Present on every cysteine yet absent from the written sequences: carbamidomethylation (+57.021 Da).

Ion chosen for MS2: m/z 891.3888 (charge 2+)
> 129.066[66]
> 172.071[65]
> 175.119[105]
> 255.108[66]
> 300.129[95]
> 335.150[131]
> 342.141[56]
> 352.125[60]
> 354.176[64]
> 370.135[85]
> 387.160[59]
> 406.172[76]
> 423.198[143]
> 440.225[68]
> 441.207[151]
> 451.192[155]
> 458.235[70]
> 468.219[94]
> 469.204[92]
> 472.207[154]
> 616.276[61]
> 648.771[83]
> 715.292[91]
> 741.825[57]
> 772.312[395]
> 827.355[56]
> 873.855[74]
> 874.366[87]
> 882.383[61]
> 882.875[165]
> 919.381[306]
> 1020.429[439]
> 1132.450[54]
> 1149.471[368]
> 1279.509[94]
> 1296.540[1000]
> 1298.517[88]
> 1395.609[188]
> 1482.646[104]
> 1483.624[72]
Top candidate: GAGNSVFETFGNEHCR
Est. probability: 0.99
Formula: C74H108N24O26S | Precursor error: +2.4 ppm | Cleavages seen: 12 of 15 | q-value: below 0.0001 | Neutral mass: 1780.763 Da
Explained peaks: 175.119 -> y1, 335.150 -> y2, 472.207 -> y3, 715.292 -> y5, 772.312 -> y6, 919.381 -> y7, 1020.429 -> y8, 1149.471 -> y9, 1296.540 -> y10, 648.771 -> y10^2+, 1395.609 -> y11, 1482.646 -> y12, 741.825 -> y12^2+, 827.355 -> y14^2+, 129.066 -> b2, 300.129 -> b4, 387.160 -> b5, 1132.450 -> y9-NH3, 1279.509 -> y10-NH3, 370.135 -> b5-NH3, 468.219 -> b6-H2O, 469.204 -> b6-NH3, 616.276 -> b7-NH3, 882.383 -> parent-H2O^2+, 882.875 -> parent-NH3^2+, 172.071 -> internal GN

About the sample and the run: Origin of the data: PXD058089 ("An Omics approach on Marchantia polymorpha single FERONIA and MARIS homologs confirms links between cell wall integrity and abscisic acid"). This sample is of Marchantia polymorpha origin. Recorded for this sample: run type: fraction series; material: thallus with rhizoids; pooled conditions: Tak-1, Tak-2, Mpfer-1, Mpmri-1; extract: strong cation exchange fractionation; fraction: SCX fraction 8. Proteolysis was carried out with trypsin. Spectra were recorded on Q Exactive Plus using HCD fragmentation.